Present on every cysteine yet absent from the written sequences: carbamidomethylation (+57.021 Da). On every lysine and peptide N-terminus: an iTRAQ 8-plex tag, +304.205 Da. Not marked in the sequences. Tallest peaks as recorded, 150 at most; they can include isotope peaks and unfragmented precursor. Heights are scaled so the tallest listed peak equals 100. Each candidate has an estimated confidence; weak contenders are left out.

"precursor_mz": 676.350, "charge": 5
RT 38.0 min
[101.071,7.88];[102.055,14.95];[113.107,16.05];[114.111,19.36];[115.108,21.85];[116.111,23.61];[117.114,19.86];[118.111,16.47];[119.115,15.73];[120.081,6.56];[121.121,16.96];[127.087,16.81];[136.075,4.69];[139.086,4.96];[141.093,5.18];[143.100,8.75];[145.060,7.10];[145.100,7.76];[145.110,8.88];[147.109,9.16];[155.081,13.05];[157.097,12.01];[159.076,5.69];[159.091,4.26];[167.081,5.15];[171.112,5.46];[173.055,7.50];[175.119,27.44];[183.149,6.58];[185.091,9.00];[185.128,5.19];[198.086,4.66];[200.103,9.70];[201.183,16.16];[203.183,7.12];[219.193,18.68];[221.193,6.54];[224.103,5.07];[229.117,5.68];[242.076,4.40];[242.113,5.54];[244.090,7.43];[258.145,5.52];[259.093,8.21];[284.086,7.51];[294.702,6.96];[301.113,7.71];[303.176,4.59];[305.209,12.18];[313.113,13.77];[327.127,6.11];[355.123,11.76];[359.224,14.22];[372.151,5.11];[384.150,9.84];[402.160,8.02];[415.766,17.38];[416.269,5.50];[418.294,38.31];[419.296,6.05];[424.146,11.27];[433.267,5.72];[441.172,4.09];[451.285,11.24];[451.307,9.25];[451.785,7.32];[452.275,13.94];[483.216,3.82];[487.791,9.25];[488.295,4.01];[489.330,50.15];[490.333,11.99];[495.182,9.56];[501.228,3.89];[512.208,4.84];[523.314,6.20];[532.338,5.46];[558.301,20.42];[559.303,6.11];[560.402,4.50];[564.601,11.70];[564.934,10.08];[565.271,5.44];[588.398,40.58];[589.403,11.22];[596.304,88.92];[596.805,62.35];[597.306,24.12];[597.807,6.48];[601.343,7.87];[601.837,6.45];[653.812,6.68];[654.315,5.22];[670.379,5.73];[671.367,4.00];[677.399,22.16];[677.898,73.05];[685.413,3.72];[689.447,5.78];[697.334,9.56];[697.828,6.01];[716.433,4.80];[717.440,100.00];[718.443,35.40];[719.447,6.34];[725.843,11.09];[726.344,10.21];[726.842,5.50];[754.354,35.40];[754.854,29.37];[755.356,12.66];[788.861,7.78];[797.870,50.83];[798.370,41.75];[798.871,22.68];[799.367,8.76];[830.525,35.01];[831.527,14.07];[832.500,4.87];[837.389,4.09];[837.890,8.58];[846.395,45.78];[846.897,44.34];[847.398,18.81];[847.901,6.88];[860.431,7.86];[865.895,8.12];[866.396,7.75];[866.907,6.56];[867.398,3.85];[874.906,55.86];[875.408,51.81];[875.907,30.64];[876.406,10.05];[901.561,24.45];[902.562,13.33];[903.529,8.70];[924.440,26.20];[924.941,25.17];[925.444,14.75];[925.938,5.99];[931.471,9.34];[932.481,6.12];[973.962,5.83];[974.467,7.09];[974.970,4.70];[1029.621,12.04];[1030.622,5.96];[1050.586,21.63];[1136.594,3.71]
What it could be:
1. LAVELAQN(deam)GASAVVGPSGGSDGWAYRPSAQR isolated at M+1 0.75
2. LAVELAQNGASAVVGPSGGSDGWAYRPSAQR isolated at M+2 0.15
Either deamidation, or the instrument picked a heavier isotope.
From protein: Phycobilisome rod linker polypeptide (cpcC1, B0JHB8)
Fragment ions (best match): b4 (717.440), y10²⁺ (596.304), y10²⁺ 13C (596.805), y17²⁺ (874.906), y17²⁺ 13C (875.408), y15²⁺ (797.870), b2 (489.330), y16²⁺ (846.395), y16²⁺ 13C (846.897), y15²⁺ 13C (798.370), b3 (588.398), b1 (418.294), b4 13C (718.443), y14²⁺ (754.354), b5 (830.525), y17²⁺ 13C2 (875.907), y14²⁺ 13C (754.854), y1 (175.119), y18²⁺ (924.440), y18²⁺ 13C (924.941), b6 (901.561), y10²⁺ 13C2 (597.306), reporter ion (116.111), y15²⁺ 13C2 (798.871), reporter ion (115.108), y5 (558.301), reporter ion (117.114), reporter ion (114.111), y16²⁺ 13C2 (847.398), reporter ion (121.121), int GP-CO (127.087), reporter ion (118.111), reporter ion (113.107), reporter ion (119.115), imm. E (102.055), y18²⁺ 13C2 (925.444), b5 13C (831.527), b6 13C (902.562), int GP (155.081), y14²⁺ 13C2 (755.356), cleaved tag (305.209), b7 (1029.621), int VG (157.097), b2 13C (490.333), y16³⁺ (564.601), b3 13C (589.403), y13²⁺ (725.843), y13²⁺ 13C (726.344), y16³⁺ 13C (564.934), y17²⁺ 13C3 (876.406), int AQ (200.103), y12²⁺ (697.334), y8-NH3 (931.471), int PS (185.091), y15²⁺ 13C3 (799.367), y16-NH3²⁺ (837.890), y17-H2O²⁺ (865.895), imm. Q (101.071), y7-NH3 (860.431), y15-H2O²⁺ (788.861), y17-H2O²⁺ 13C (866.396), int QN(deam)G (301.113), int N(deam)G (173.055), int SG (145.060), y19²⁺ 13C (974.467), y16²⁺ 13C3 (847.901), y11²⁺ (653.812), y10²⁺ 13C3 (597.807), b4 13C2 (719.447), y8-NH3 13C (932.481), y5 13C (559.303), b1 13C (419.296), y18²⁺ 13C3 (925.938), b7 13C (1030.622), y19²⁺ (973.962), a4 (689.447), int AS (159.076), int VE (229.117), int GPS (242.113), int SAV (258.145), y13²⁺ 13C2 (726.842), int AV (171.112), y16³⁺ 13C2 (565.271), y11²⁺ 13C (654.315), int LA (185.128), int PS-H2O (167.081), int AQN(deam)G (372.151), int GPS-H2O (224.103), y19²⁺ 13C2 (974.970), imm. Y (136.075), y2 (303.176), a3 (560.402), imm. W (159.091), y16-H2O²⁺ (837.389)

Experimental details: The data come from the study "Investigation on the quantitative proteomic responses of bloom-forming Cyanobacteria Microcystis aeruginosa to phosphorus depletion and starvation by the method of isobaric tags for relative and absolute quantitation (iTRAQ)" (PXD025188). organism=Microcystis aeruginosa. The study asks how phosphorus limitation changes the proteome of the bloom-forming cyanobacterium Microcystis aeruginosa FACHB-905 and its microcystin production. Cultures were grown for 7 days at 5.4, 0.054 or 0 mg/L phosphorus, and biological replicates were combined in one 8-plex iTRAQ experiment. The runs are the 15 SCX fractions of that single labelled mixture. Proteins were subjected to digestion with trypsin. Fragment spectra were generated by HCD and measured on Q Exactive HF.